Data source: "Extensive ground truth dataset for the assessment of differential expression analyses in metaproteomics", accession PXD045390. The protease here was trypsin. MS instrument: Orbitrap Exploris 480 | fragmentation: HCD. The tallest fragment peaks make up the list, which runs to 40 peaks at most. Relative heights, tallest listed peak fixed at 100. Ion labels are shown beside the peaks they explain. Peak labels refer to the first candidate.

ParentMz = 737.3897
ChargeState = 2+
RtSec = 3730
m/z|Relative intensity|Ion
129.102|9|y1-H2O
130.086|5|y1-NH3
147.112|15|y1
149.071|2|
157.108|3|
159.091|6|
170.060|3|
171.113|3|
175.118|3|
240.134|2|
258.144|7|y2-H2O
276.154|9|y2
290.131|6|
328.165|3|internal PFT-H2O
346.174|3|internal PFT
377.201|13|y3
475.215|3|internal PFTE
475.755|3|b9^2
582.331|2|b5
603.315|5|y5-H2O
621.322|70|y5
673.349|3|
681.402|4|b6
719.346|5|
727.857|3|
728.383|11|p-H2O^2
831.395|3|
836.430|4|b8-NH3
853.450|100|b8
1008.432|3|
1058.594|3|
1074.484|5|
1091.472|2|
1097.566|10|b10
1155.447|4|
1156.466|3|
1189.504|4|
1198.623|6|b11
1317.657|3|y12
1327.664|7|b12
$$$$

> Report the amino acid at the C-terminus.
That is lysine (K).

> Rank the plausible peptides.
RPTVQVGDPFTEK
Confidence: 0.99
Lower-ranked matches: n/a

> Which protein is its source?
Phosphoribosylformylglycinamidine synthase subunit PurL (purL, Q1MG23, Rhizobium johnstonii), residues 237 to 249 (other genes whose proteins hold it: 1).

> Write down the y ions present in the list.
y1, y2, y3, y5 and y12.